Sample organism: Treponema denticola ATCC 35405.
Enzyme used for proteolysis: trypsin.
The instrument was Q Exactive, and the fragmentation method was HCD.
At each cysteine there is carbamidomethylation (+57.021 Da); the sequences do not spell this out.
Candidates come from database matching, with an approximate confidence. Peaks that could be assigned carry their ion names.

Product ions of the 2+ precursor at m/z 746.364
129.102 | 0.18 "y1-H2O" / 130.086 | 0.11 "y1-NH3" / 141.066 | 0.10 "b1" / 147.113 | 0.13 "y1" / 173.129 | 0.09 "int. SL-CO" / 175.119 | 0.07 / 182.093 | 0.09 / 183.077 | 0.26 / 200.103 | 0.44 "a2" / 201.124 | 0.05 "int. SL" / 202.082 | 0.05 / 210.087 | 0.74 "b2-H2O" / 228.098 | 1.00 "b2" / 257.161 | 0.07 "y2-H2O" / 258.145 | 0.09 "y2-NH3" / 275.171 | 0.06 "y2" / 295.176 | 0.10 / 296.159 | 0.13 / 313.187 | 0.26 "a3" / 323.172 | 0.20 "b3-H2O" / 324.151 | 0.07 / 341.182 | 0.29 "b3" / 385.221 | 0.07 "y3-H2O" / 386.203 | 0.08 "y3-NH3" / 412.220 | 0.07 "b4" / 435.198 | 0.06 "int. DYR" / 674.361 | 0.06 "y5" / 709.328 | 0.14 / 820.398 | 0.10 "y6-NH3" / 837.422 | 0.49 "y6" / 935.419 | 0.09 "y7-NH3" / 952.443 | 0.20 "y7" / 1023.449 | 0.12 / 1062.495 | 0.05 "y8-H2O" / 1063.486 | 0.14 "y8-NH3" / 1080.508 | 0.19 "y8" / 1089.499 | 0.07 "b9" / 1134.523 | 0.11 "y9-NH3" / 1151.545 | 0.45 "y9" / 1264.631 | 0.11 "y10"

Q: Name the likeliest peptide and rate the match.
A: [Delta:H(2)C(2)]-NSLAQDYRDQQK
ID confidence: very likely, 90%

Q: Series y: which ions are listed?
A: y1, y2, y5, y6, y7, y8, y9 and y10.